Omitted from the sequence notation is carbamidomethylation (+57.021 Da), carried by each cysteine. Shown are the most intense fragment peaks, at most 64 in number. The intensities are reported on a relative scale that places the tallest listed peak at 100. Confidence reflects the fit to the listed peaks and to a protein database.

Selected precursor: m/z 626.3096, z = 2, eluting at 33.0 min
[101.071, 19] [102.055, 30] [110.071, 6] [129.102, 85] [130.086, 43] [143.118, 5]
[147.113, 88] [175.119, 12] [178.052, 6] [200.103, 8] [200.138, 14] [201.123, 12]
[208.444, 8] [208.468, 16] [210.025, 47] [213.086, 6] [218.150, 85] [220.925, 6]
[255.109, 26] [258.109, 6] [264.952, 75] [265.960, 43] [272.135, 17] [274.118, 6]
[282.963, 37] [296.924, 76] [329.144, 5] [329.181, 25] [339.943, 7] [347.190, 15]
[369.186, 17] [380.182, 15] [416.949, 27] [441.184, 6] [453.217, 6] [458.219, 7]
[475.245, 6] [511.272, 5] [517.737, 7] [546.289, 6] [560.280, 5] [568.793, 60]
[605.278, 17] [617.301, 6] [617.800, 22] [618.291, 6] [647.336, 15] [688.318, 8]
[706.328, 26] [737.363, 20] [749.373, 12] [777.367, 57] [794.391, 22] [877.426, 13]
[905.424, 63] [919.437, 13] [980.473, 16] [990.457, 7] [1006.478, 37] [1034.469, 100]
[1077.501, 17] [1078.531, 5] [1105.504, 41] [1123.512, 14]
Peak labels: b8 at 1034.469, y1 at 147.113, y2 at 218.150, y1-H2O at 129.102, b7 at 905.424, y9(2+) at 568.793, b6 at 777.367, y1-NH3 at 130.086, b9 at 1105.504, a8 at 1006.478, immonium E at 102.055, b2-NH3 at 255.109, b5 at 706.328, y3-H2O at 329.181, prec-NH3(2+) at 617.800, y7 at 794.391, immonium Q at 101.071, b4 at 605.278, b2 at 272.135, y8 at 980.473, y3 at 347.190, b6-H2O(2+) at 380.182, y6 at 647.336, y2-H2O at 200.138, a7 at 877.426, a6 at 749.373, y2-NH3 at 201.123, b5-H2O at 688.318, internal AQ at 200.103, b8(2+) at 517.737, b3 at 458.219, b7(2+) at 453.217, internal QE at 258.109, prec-H2O(2+) at 617.301, y4 at 475.245, y5 at 546.289, b3-NH3 at 441.184, y9-NH3(2+) at 560.280, internal AQE at 329.144
Best candidate: DRWFTAQEAK
P(correct): 0.99
PTMs: none | Molecular formula: C56H82N16O17 | Theoretical neutral mass: 1250.6044 Da | Matched intensity: 68% | Backbone bonds with an ion: 9 of 9 | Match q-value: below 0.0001 | Species: Amycolatopsis mediterranei

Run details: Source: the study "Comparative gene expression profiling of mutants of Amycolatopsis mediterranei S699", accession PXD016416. The specimen is from Amycolatopsis mediterranei S699. Sample conditions: material: cells. Cleavage enzyme: trypsin. Instrument used: Q Exactive.